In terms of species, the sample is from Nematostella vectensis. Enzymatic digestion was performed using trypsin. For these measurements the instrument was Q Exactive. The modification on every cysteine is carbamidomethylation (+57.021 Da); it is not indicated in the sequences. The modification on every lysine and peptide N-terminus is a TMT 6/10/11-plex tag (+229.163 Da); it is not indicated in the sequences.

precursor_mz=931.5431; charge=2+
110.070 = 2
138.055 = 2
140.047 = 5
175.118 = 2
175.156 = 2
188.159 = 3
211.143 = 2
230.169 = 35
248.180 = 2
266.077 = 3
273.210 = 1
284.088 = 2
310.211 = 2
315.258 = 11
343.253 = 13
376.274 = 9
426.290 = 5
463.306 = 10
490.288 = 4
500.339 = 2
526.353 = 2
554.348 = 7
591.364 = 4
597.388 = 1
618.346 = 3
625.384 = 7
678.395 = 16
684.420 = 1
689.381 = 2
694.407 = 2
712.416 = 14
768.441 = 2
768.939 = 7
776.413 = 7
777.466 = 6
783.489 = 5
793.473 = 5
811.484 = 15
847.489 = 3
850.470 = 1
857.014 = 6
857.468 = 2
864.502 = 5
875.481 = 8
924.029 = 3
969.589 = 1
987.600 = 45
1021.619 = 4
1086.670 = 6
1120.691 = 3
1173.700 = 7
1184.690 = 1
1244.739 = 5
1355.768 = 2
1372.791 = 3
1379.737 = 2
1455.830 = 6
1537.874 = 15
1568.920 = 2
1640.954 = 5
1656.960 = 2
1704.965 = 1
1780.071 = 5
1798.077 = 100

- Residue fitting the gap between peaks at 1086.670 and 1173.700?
  The match is serine (S): gap 87.030, residue mass 87.032.

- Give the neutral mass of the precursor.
  1861.072 Da, the result of (m/z minus 1.00728) times 2.

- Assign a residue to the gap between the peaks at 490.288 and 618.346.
  Gap of 128.058 observed, consistent with residue mass 128.059 for glutamine (Q).

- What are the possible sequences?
  1. LM[+15.9949]QASVPLVSQSK, probability 0.99

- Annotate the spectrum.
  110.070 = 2 unassigned
138.055 = 2 unassigned
140.047 = 5 unassigned
175.118 = 2 unassigned
175.156 = 2 unassigned
188.159 = 3 unassigned
211.143 = 2 unassigned
230.169 = 35 tag ion
248.180 = 2 unassigned
266.077 = 3 unassigned
273.210 = 1 unassigned
284.088 = 2 unassigned
310.211 = 2 int VPL
315.258 = 11 a1+
343.253 = 13 b1+
376.274 = 9 y1+
426.290 = 5 b2-CH4SO+
463.306 = 10 y2+
490.288 = 4 b2+
500.339 = 2 unassigned
526.353 = 2 unassigned
554.348 = 7 b3-CH4SO+
591.364 = 4 y3+
597.388 = 1 unassigned
618.346 = 3 b3+
625.384 = 7 b4-CH4SO+
678.395 = 16 y4+
684.420 = 1 unassigned
689.381 = 2 b4+
694.407 = 2 unassigned
712.416 = 14 b5-CH4SO+
768.441 = 2 unassigned
768.939 = 7 unassigned
776.413 = 7 b5+
777.466 = 6 y5+
783.489 = 5 unassigned
793.473 = 5 unassigned
811.484 = 15 b6-CH4SO+
847.489 = 3 a6+
850.470 = 1 unassigned
857.014 = 6 unassigned
857.468 = 2 b6-H2O+
864.502 = 5 unassigned
875.481 = 8 b6+
924.029 = 3 unassigned
969.589 = 1 y7-H2O+
987.600 = 45 y7+
1021.619 = 4 b8-CH4SO+
1086.670 = 6 y8+
1120.691 = 3 b9-CH4SO+
1173.700 = 7 y9+
1184.690 = 1 b9+
1244.739 = 5 y10+
1355.768 = 2 y11-NH3+
1372.791 = 3 y11+
1379.737 = 2 unassigned
1455.830 = 6 y12-CH4SO+
1537.874 = 15 unassigned
1568.920 = 2 unassigned
1640.954 = 5 unassigned
1656.960 = 2 unassigned
1704.965 = 1 unassigned
1780.071 = 5 unassigned
1798.077 = 100 unassigned